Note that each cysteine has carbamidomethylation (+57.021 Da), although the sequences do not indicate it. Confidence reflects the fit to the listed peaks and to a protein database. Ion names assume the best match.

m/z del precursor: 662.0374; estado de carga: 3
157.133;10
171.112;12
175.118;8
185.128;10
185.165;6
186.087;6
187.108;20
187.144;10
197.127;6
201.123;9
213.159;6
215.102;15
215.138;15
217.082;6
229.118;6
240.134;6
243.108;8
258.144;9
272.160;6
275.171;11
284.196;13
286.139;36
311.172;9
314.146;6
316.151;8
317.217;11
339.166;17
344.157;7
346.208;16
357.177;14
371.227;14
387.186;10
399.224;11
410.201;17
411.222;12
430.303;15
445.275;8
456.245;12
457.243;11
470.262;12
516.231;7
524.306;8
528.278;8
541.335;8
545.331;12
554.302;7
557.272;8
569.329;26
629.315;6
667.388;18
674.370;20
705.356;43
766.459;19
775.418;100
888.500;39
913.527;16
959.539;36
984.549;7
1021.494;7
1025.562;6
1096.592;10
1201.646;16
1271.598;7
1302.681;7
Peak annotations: int(IA-CO) = 157.133 | b2 = 171.112 | int(IA) = 185.128 | int(VL-CO) = 185.165 | int(GQ) = 186.087 | int(LT-CO) = 187.144 | int(LT-H2O) = 197.127 | int(DI-CO) = 201.123 | int(VL) = 213.159 | int(LT) = 215.138 | int(DI) = 229.118 | int(GGQ) = 243.108 | a3 = 258.144 | int(LTG) = 272.160 | int(IAV) = 284.196 | b3 = 286.139 | int(GGQA) = 314.146 | y3 = 317.217 | int(TGGQ) = 344.157 | int(GDIA) = 357.177 | a4 = 371.227 | b4 = 399.224 | y4 = 430.303 | b5 = 470.262 | a6 = 541.335 | y5 = 545.331 | b6 = 569.329 | y6 = 674.370 | y7 = 775.418 | y8 = 888.500 | y9 = 959.539 | b11 = 1025.562 | b12 = 1096.592 | y12 = 1201.646 | y13 = 1302.681
Proposed sequence: LGDIAVLTGGQAITEDLGIK 99%
Modified residues: none; Elemental formula: C87H150N22O30; Calculated monoisotopic mass: 1983.0888 Da; Precursor mass error: +0.8 ppm; Matched intensity: 61%; Backbone bonds with an ion: 14 of 19; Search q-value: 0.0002; Taxon: Aquifex aeolicus; Specificity: one end was not made by the enzyme; Order taken from the database: L1-G2, G9-Q11, G18-K20

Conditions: Sample species: Aquifex aeolicus. The proteins underwent trypsin digestion. Measured on Q Exactive (HCD).